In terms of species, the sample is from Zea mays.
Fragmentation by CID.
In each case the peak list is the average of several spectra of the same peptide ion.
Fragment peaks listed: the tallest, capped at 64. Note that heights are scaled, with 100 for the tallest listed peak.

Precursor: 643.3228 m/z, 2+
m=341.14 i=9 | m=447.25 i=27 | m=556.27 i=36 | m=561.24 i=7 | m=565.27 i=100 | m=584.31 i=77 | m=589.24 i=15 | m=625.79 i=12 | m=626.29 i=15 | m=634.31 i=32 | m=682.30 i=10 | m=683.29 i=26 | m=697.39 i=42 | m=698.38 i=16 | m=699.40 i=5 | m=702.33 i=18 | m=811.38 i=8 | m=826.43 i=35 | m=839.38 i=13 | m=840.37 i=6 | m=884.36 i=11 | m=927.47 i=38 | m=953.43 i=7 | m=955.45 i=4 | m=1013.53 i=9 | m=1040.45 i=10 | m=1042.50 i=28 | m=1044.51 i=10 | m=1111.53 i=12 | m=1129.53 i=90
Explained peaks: 341.14 b4-18 | 447.25 y4 | 556.27 y10-18^2 | 561.24 b11-18^2 | 565.27 y10^2 | 584.31 y5 | 589.24 b6 | 634.31 prec-18^2 | 697.39 y6 | 698.38 y6 iso1 | 699.40 y6 iso2 | 702.33 b7 | 811.38 a8 | 826.43 y7 | 839.38 b8 | 840.37 b8 iso1 | 927.47 y8 | 953.43 b9 | 1040.45 b10 | 1042.50 y9 | 1111.53 y10-18 | 1129.53 y10
ID: GVSDTEIHNSVK (prob. 0.99)
Chemical formula: C53H88N16O21
Calculated mass: 1284.6310 Da
Bonds covered: 9 of 11
Residues whose order the peaks leave open: G1-V2, V11-K12